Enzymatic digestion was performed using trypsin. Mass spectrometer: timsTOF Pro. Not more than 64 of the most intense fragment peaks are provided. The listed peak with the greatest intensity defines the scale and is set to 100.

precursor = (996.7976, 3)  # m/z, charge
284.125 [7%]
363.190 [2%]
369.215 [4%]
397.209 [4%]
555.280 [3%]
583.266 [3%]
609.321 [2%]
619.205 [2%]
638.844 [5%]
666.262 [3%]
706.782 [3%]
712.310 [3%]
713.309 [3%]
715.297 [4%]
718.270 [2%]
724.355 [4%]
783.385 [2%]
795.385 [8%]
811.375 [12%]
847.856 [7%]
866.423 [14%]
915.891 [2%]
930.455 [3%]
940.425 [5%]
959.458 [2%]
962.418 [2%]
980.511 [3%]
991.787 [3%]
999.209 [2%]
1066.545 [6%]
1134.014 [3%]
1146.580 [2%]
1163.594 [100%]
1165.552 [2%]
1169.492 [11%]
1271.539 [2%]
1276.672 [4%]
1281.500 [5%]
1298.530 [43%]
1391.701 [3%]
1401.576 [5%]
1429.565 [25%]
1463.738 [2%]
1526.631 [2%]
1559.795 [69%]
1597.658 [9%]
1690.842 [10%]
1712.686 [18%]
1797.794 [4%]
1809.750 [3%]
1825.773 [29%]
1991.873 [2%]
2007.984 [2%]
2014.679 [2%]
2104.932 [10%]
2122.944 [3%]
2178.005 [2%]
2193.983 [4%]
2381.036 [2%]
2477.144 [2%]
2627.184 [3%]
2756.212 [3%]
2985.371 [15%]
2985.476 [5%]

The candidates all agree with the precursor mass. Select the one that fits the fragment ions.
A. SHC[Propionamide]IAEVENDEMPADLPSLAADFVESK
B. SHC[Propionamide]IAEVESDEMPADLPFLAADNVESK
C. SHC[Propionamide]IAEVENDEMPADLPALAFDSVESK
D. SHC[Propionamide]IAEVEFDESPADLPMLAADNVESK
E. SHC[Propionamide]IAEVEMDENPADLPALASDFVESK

Answer: A

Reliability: secure
Marked peaks:
284.125 → internal-PAD
363.190 → y3
369.215 → internal-PSLA
397.209 → internal-PADL
555.280 → internal-PSLAAD
583.266 → b5
609.321 → y5
638.844 → y12 2+
706.782 → b12-NH3 2+
712.310 → b6
715.297 → b12 2+
724.355 → y6
783.385 → a7
795.385 → y7
811.375 → b7
847.856 → b15-H2O 2+
866.423 → y8
940.425 → b8
959.458 → y18-NH3 2+
1066.545 → y10
1146.580 → y11-NH3
1163.594 → y11
1169.492 → b10
1276.672 → y12
1281.500 → b11-NH3
1298.530 → b11
1391.701 → y13
1401.576 → a12
1429.565 → b12
1526.631 → b13
1559.795 → y15
1597.658 → b14
1690.842 → y16
1712.686 → b15
1825.773 → b16
1991.873 → b18-H2O
2104.932 → b19-H2O
2122.944 → b19
2178.005 → y20
2193.983 → b20
2477.144 → y23